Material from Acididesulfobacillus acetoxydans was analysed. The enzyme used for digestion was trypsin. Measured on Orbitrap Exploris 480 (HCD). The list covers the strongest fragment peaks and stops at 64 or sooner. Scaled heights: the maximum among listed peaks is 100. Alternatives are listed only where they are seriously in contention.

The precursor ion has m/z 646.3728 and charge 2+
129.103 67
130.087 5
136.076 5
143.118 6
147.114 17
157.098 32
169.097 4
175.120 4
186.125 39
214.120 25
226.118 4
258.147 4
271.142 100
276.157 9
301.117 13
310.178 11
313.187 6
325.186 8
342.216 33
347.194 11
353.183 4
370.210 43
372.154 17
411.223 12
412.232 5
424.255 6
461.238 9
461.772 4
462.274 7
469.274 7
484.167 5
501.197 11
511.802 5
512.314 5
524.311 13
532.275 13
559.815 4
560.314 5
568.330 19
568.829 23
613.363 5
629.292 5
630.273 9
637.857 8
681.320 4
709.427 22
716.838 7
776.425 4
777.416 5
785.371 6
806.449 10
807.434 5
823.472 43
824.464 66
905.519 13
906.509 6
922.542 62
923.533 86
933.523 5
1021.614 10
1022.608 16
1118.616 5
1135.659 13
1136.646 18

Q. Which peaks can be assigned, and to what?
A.
mz,ion
271.142,b3
129.103,a2
922.542,y8
370.210,b4
823.472,y7
186.125,int(GK)
342.216,a4
157.098,b2
214.120,int(VN)
568.829,y10++ M+1
709.427,y6
568.330,y10++
147.114,y1
1135.659,y10
905.519,y8-NH3
524.311,y4
411.223,y3
310.178,y2
1021.614,y9
806.449,y7-NH3
637.857,precursor-NH3++
469.274,b5
313.187,int(VNV)
136.076,imm Y
560.314,y10-NH3++ M+1
1118.616,y10-NH3
130.087,y1-NH3
353.183,b4-NH3
461.772,y8++
559.815,y10-NH3++

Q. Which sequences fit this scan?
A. GVNVVNGKLTYK
Confidence in the match: high, 99%

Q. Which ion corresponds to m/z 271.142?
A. What appears at m/z 271.142 is b3, namely the first 3 residues (GVN), charge 1+.

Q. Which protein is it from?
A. Alanine dehydrogenase (DEACI_2540, A0A8S0WGR0), residues 342 to 353.

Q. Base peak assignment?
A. That peak, m/z 271.142, is b3: the first 3 residues (GVN), charge 1+.

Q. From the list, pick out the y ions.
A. y1, y2, y3, y4, y6, y7, y8, y9 and y10.